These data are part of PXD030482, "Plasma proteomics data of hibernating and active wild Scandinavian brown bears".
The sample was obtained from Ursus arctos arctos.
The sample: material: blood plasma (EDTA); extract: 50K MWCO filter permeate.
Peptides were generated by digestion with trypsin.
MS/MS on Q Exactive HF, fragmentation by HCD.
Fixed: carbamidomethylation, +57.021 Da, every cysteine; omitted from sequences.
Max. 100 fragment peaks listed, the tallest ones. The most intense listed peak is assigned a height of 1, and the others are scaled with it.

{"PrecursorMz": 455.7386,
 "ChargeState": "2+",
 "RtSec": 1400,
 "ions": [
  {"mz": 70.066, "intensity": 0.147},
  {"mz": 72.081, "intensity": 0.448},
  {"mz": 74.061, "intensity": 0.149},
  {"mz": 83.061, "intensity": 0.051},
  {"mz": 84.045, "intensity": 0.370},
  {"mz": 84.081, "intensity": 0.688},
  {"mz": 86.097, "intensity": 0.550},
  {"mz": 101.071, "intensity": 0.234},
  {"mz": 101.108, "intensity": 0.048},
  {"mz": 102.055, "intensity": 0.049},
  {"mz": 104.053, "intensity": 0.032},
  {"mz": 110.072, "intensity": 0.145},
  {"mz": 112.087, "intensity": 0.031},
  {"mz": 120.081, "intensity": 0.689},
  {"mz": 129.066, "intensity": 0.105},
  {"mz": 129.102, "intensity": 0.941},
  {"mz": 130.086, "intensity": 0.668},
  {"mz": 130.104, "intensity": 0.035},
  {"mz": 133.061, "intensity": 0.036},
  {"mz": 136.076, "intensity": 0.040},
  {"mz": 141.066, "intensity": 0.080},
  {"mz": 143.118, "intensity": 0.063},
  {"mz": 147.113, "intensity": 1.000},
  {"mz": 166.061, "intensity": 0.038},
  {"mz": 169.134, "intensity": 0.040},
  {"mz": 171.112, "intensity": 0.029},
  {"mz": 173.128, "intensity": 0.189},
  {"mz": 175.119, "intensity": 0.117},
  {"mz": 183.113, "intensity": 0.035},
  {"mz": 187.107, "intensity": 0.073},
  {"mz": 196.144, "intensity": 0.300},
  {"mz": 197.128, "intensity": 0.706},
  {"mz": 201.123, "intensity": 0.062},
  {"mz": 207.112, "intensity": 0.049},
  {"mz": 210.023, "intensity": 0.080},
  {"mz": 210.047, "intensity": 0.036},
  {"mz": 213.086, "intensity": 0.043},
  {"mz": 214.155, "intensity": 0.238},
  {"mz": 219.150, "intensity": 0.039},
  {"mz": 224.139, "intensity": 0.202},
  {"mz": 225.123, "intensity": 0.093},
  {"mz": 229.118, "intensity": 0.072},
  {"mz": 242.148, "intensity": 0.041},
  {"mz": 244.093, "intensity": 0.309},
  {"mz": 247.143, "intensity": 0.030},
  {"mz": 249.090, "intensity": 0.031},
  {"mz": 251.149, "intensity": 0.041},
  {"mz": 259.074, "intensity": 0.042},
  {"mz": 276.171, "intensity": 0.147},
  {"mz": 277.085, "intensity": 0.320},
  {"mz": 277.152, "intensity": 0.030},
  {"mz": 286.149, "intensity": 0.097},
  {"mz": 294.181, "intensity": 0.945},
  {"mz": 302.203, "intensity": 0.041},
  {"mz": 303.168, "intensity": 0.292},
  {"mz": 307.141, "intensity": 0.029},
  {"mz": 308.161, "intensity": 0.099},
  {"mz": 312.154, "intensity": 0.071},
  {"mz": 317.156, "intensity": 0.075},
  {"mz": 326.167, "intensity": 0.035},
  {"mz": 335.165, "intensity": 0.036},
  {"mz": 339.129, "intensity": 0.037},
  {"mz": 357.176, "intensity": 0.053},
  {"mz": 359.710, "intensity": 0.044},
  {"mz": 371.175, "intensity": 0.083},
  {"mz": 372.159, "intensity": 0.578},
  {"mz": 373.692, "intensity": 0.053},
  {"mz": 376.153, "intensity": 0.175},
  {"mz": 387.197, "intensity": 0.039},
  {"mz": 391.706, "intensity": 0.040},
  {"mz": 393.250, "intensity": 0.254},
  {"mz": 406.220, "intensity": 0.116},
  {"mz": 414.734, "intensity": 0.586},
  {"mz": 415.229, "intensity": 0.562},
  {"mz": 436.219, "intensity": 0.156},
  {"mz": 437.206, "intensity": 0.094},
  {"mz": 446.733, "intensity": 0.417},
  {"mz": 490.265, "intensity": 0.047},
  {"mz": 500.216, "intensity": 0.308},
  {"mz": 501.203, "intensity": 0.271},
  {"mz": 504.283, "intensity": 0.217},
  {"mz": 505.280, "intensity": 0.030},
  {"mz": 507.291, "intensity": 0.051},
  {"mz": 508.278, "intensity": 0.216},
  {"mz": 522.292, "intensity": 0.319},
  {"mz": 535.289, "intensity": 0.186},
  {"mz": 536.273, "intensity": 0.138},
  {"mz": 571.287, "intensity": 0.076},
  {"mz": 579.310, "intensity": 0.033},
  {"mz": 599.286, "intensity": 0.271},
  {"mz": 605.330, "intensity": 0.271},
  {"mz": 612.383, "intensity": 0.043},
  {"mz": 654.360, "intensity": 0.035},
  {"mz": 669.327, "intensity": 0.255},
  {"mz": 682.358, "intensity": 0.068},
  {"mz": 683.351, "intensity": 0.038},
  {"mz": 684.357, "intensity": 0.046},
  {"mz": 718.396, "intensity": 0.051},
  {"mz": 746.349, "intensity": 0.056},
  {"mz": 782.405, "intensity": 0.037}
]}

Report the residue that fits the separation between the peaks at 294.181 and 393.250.
Here the gap is 99.069, a match for valine (V) with its residue mass of 99.068.

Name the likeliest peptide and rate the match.
QLM[+15.9949]EVFK
Confidence in the match: 99%
Lower-ranked matches: none close

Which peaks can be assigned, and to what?
ion	m/z
imm V	72.081
imm E-H2O	84.045
imm K-NH3	84.081
imm L/I	86.097
a1	101.071
imm K	101.108
imm E	102.055
imm M	104.053
imm F	120.081
y1-H2O	129.102
y1-NH3	130.086
y1-H2O+i	130.104
y1	147.113
internal EV-CO	201.123
a2	214.155
internal VF-CO	219.150
b2-H2O	224.139
b2-NH3	225.123
internal EV	229.118
b2	242.148
internal VF	247.143
internal M[+15.9949]E-CO	249.090
internal M[+15.9949]E-H2O	259.074
y2-H2O	276.171
internal M[+15.9949]E	277.085
y2-NH3	277.152
y2	294.181
y5-CH4SO²⁺	303.168
y5²⁺	335.165
y6-CH4SO²⁺	359.710
b3-H2O	371.175
b3-NH3	372.159
internal M[+15.9949]EV	376.153
y6²⁺	391.706
y3	393.250
p-H2O²⁺	446.733
b4-H2O	500.216
b4-NH3	501.203
y4-H2O	504.283
y4	522.292
b5-H2O	599.286
y5-CH4SO	605.330
y5	669.327
b6-H2O	746.349
y6	782.405

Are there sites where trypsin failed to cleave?
No, none.

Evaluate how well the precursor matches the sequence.
Calc. m/z 455.7388, error -0.4 ppm.

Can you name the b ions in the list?
b2.

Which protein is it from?
Antithrombin-III (SERPINC1, P41361, Bos taurus), residues 134 to 140 (not unique: other genes encoding it, 1).